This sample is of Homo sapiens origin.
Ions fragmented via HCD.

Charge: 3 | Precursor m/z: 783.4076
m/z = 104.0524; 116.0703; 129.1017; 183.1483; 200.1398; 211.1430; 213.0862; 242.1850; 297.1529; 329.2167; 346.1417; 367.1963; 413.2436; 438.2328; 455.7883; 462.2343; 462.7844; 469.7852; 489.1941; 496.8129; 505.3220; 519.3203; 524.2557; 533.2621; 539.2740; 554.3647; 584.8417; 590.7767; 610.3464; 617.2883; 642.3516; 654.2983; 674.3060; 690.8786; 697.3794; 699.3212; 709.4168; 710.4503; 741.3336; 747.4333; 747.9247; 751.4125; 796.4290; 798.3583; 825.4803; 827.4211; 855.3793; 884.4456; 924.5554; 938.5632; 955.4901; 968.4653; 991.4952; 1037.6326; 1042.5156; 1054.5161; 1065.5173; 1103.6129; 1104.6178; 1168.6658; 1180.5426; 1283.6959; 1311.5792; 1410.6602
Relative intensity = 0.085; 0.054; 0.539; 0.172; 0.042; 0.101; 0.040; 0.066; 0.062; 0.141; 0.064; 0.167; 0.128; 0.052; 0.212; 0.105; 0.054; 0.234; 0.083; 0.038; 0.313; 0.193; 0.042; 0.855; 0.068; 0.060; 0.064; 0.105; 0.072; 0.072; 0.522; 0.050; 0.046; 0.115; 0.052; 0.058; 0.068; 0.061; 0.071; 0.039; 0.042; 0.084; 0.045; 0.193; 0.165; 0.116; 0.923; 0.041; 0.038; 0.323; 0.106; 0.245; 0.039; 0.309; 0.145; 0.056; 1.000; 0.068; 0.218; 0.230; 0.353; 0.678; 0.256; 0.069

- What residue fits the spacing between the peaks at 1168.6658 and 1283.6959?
  Peak-to-peak difference 115.0301; matches aspartate (D), residue mass 115.0269.

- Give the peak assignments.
  367.1963 is y3 +KGY | 438.2328 is y4 +A | 741.3336 is y7 +SDT | 798.3583 is y8 +G | 855.3793 is y9 +G | 968.4653 is y10 +L | 1065.5173 is y11 +P | 533.2621 is y11(2+) | 1180.5426 is y12 +D | 590.7767 is y12(2+) | 1311.5792 is y13 +M | 1410.6602 is y14 +V | 242.1850 is b2 +KI | 329.2167 is b3 +S | 554.3647 is b5 +PK | 710.4503 is b7 +GV | 825.4803 is b8 +D | 413.2436 is b8(2+) | 938.5632 is b9 +I | 469.7852 is b9(2+) | 1037.6326 is b10 +V | 519.3203 is b10(2+) | 1168.6658 is b11 +M | 584.8417 is b11(2+) | 1283.6959 is b12 +D | 642.3516 is b12(2+) | 690.8786 is b13(2+) +P | 524.2557 is y11-18(2+) | 183.1483 is internal PL-28 | 200.1398 is internal AK | 211.1430 is internal PL | 213.0862 is internal DP | 346.1417 is internal VMD | 104.0524 is Imm-M

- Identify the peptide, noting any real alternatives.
  KISPKGVDIVMDPLGGSDTAKGY
P(correct): 99%

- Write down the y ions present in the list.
  y3, y4, y7, y8, y9, y10, y11, y12, y13 and y14.

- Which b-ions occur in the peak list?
  b2, b3, b5, b7, b8, b9, b10, b11, b12 and b13.

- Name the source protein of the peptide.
  Synaptic vesicle membrane protein VAT-1 homolog (VAT1, Q99536), residues 251 to 273.

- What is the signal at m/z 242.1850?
  m/z 242.1850 is assigned as b2, that is, the first 2 residues (KI), charge 1+.